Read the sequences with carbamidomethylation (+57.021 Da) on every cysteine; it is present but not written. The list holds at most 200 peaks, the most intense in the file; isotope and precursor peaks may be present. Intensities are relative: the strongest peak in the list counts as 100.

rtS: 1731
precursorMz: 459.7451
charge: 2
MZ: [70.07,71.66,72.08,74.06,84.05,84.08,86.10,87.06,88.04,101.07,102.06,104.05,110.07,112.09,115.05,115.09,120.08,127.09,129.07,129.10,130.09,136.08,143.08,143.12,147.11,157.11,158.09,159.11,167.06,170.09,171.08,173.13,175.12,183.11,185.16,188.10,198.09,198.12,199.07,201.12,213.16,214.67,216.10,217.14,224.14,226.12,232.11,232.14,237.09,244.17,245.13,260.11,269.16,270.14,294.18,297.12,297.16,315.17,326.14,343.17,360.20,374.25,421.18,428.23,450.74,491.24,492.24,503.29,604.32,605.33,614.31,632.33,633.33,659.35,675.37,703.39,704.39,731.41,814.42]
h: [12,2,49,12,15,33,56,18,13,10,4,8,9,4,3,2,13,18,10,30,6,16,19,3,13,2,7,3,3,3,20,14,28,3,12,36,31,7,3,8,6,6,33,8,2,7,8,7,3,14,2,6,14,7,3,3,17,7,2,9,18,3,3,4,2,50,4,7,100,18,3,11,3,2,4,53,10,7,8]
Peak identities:
175.12,y1 +R
232.14,y2 +G
360.20,y3 +Q
491.24,y4 +M
604.32,y5 +L
703.39,y6 +V
216.10,b2 +NT
315.17,b3 +V
157.11,y1-H2O
158.09,y1-NH3
343.17,y3-NH3
198.09,b2-H2O
199.07,b2-NH3
297.16,b3-H2O
87.06,a1
188.10,a2
450.74,prec-H2O(2+)
173.13,int. TV-CO
183.11,int. TV-H2O
185.16,int. VL-CO
201.12,int. TV
213.16,int. VL
232.11,int. MQ-CO
260.11,int. MQ
72.08,V immonium
74.06,T immonium
84.05,Q-NH3 immonium
86.10,L/I immonium
101.07,Q immonium
104.05,M immonium
112.09,R-NH3 immonium
492.24,y4 M+1
605.33,y5 M+1
704.39,y6 M+1
Best hit: NTVLMQGR - 0.99
PTMs: none | Mass error: +0.4 ppm | Intensity explained: 64% | Backbone bonds with an ion: 6 of 7 | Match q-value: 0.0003 | Protein: Large ribosomal subunit protein uL15/eL18 domain-containing protein (DPMN_035853, A0A9D4MBF6) | Position in protein: 135-142 | Residues the ladder does not order: N1-T2

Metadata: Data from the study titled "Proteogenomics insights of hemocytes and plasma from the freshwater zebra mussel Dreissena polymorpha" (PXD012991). The sample was obtained from Dreissena polymorpha. Enzymatic digestion was performed using trypsin. The instrument used was Q Exactive.